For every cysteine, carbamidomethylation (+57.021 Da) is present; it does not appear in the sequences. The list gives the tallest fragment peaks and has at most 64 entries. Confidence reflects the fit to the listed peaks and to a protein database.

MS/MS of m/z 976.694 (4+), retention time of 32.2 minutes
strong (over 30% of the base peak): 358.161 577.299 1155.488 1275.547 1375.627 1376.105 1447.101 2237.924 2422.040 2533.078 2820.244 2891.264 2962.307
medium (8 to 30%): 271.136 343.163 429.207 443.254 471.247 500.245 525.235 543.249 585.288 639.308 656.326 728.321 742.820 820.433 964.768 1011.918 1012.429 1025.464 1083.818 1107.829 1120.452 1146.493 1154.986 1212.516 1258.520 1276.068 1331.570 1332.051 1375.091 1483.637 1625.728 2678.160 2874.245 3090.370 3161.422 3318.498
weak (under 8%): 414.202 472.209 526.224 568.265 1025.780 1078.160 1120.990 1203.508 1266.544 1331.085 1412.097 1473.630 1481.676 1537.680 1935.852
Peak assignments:
- y26, 2820.244
- y28, 2962.307
- b3, 358.161
- y22, 2422.040
- y20, 2237.924
- y23-17, 2533.078
- y27, 2891.264
- y21^2 iso1, 1155.488
- y11, 1275.547
- y24, 2678.160
- y21^2, 1154.986
- y30, 3161.422
- y13, 1483.637
- b6, 656.326
- y25^2, 1375.091
- y27-17, 2874.245
- y29, 3090.370
- internal-DLN, 343.163
- b4, 471.247
- a4, 443.254
- b6-17, 639.308
- y6, 728.321
- y18^2, 1011.918
- y11-17, 1258.520
- b5, 585.288
- y24-17^2, 1331.085
- internal-DLNA, 414.202
- y23-18^2, 1266.544
- b5-17, 568.265
- y28^2, 1481.676
Match: IEDLNASAQAAAAQQLASQSAEHDHAGHSHEHEEEGK (99%)
Taxon: Sordaria macrospora
Neutral mass: 3902.747 Da
Order not fixed by the main ion series: I1-D3, S18-Q19, S20-D24, H25-A26, G27-E31, H32-K37

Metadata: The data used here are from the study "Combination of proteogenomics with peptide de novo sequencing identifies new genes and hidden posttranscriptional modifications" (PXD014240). The sample was sourced from Sordaria macrospora. Sample details: strain: R19027 (wild type); genotype: wild type; genome: PRJNA391581; material: mycelium; time: 7 days; medium: BMM liquid medium; method: trypsin digestion, pH 8. The peptides result from digestion with trypsin.